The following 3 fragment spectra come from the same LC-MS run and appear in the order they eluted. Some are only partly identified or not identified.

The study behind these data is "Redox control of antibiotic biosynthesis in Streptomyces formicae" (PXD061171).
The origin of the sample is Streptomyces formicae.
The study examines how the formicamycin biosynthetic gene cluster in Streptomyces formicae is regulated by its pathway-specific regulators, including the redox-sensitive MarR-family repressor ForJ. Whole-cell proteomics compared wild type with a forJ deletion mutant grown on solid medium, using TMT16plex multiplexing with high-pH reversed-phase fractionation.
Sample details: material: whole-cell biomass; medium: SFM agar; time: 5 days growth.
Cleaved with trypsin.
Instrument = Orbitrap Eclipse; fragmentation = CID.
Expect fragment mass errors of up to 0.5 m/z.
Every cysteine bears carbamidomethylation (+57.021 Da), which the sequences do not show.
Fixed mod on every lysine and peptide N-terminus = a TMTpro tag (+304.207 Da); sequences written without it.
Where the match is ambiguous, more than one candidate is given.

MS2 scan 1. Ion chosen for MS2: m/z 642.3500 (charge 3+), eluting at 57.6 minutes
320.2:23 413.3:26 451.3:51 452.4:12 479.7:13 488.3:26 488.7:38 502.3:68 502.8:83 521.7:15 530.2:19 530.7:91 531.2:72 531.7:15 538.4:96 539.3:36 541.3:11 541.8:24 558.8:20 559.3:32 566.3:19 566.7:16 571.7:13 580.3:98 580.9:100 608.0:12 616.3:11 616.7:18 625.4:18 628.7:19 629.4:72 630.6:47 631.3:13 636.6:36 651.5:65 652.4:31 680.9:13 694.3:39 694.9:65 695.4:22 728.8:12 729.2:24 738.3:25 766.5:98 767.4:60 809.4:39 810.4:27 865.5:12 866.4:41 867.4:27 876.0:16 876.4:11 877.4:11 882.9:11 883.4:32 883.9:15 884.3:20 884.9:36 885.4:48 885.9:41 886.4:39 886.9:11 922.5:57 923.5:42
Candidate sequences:
* QFNN(deam)GHGVDLSK, 0.50
* QFN(deam)NGHGVDLSK, 0.25
* Q(deam)FNNGHGVDLSK, 0.20
The doubt is over which residue is modified.
Fragment annotation (top candidate): 451.3: y1; 452.4: y1+i; 502.3: b6^2; 530.2: y7^2; 538.4: y2; 539.3: y2+i; 558.8: y8^2; 580.3: b2 or b8^2; 616.7: y9^2; 636.6: precursor-18^3; 651.5: y3; 652.4: y3+i; 694.3: b10^2 or b3; 766.5: y4; 767.4: y4+i; 809.4: b4; 865.5: y5; 866.4: b5; 867.4: b5+i; 922.5: y6; 923.5: y6+i

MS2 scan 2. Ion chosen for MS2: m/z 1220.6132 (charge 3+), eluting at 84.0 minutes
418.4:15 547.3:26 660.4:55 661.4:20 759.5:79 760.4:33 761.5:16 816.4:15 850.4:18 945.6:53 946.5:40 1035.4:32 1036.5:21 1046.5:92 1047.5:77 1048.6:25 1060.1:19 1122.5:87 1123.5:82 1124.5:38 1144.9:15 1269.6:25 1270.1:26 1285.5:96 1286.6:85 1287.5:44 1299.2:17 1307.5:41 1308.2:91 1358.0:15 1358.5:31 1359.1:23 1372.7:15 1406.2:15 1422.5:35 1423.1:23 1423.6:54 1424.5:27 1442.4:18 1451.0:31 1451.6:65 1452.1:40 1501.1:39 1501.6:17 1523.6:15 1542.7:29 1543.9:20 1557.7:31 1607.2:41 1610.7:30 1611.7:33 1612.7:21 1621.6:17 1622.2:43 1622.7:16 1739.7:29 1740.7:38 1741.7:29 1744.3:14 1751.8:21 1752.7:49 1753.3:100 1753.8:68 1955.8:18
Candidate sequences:
* LELVGETPAGTGIYTIESTHYSGQCLEATTR as its M+1 isotope, 0.95
Fragment annotation: 418.4: b1; 547.3: b2; 660.4: b3; 661.4: b3+i; 759.5: b4; 760.4: b4+i; 816.4: b5; 850.4: y7; 945.6: b6; 946.5: b6+i; 1035.4: y9; 1036.5: y9+i; 1046.5: b7; 1047.5: b7+i; 1122.5: y10; 1269.6: b21^2; 1285.5: y11; 1286.6: y11+i; 1307.5: y24^2; 1358.0: y25^2; 1372.7: b11; 1422.5: y12; 1451.0: y27^2; 1523.6: y13; 1542.7: b13; 1543.9: b13+i; 1610.7: y14; 1611.7: y14+i; 1621.6: y30^2; 1739.7: y15; 1740.7: y15+i

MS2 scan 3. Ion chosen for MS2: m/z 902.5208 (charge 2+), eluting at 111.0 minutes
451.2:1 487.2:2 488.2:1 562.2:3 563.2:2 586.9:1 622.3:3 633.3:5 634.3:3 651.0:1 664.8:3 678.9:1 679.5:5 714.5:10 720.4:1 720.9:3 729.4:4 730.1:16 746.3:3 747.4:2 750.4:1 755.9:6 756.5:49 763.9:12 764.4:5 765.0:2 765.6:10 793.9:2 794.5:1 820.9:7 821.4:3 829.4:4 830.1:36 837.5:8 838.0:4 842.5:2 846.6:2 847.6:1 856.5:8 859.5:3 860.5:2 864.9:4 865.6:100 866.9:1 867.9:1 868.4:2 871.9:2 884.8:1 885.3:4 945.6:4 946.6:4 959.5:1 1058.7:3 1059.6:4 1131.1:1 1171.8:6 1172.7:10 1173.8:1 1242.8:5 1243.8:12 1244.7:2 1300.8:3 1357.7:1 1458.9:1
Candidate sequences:
* TVDLLVLLAGGTAEAG, 0.90
Fragment annotation: 562.2: y7; 633.3: y8; 746.3: y9; 859.5: y10; 945.6: b6; 1058.7: b7; 1171.8: b8; 1242.8: b9